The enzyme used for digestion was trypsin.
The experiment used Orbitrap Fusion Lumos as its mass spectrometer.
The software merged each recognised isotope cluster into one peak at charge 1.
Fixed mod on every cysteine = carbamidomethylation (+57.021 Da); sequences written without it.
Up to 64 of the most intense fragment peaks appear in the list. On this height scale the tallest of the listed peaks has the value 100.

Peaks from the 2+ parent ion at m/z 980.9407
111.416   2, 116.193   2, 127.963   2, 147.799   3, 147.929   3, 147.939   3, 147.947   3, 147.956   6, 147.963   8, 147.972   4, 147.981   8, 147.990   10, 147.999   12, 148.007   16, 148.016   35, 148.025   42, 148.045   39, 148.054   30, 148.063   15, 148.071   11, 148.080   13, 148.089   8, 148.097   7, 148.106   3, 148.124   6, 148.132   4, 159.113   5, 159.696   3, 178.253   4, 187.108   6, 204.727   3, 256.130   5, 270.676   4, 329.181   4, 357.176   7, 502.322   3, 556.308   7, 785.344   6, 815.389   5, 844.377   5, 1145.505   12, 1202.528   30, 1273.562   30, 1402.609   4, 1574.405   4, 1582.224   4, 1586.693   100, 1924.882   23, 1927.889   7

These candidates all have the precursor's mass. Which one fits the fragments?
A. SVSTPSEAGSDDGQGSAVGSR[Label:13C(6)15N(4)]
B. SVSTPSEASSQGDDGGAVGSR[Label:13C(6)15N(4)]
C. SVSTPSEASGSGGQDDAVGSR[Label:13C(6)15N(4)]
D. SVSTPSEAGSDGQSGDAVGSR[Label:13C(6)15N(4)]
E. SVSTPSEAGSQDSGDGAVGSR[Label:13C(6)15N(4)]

Answer: E
For the b and y ions, the match counts are 8 for A, 8 for B, 7 for C, 8 for D and 10 for E.

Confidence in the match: 99%
Interpreted peaks:
329.18	y3
556.31	y6
815.39	y9
1145.51	y12
1202.53	y13
1273.56	y14
1402.61	y15
1586.69	y17
844.38	y18 2+
187.11	b2
785.34	y17-NH3 2+
256.13	b3-H2O
357.18	b4-H2O
159.11	a2